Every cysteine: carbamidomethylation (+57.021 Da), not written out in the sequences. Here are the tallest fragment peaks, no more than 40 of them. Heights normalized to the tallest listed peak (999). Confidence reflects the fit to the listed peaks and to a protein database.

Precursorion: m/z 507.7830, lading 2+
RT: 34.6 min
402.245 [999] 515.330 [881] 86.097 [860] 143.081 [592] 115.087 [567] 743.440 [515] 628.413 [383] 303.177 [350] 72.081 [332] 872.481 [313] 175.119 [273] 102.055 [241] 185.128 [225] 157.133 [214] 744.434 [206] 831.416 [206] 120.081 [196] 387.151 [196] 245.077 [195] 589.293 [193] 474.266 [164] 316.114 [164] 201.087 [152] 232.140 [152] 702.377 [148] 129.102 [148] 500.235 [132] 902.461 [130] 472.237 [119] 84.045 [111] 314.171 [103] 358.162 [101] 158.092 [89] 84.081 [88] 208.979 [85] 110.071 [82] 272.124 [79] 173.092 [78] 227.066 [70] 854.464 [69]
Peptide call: AAEDLIVAGR - almost certain
Modifications: none
Formula: C43H75N13O15
Precursor error: +0.9 ppm
Matched intensity: 79%
Backbone bonds with an ion: 8 of 9
From protein: Pseudouridine synthase (RAM_30800, A0A9R0P1Q4)
Measured neutral mass: 1013.551 Da
Interpreted peaks:
m/z 72.081: immonium V
m/z 84.045: immonium E-H2O
m/z 86.097: immonium L/I
m/z 102.055: immonium E
m/z 115.087: a(2)
m/z 143.081: b(2)
m/z 158.092: y(1)-NH3
m/z 173.092: int. AE-CO
m/z 175.119: y(1)
m/z 201.087: int. AE
m/z 227.066: int. ED-H2O
m/z 232.140: y(2)
m/z 245.077: int. ED
m/z 272.124: b(3)
m/z 303.177: y(3)
m/z 316.114: int. AED
m/z 358.162: int. EDL
m/z 387.151: b(4)
m/z 402.245: y(4)
m/z 472.237: a(5)
m/z 500.235: b(5)
m/z 515.330: y(5)
m/z 628.413: y(6)
m/z 743.440: y(7)
m/z 854.464: y(8)-H2O
m/z 872.481: y(8)
Likely interfering peptide: LAEIDGIER (2+), giving b(2) 185.128, b(3) 314.171, y(4) 474.266, y(5) 589.293, y(6) 702.377, y(7) 831.416, y(8) 902.461

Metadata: organism=Amycolatopsis mediterranei S699. The sample: material: cells. The proteins were cleaved with trypsin. Acquisition instrument: Q Exactive.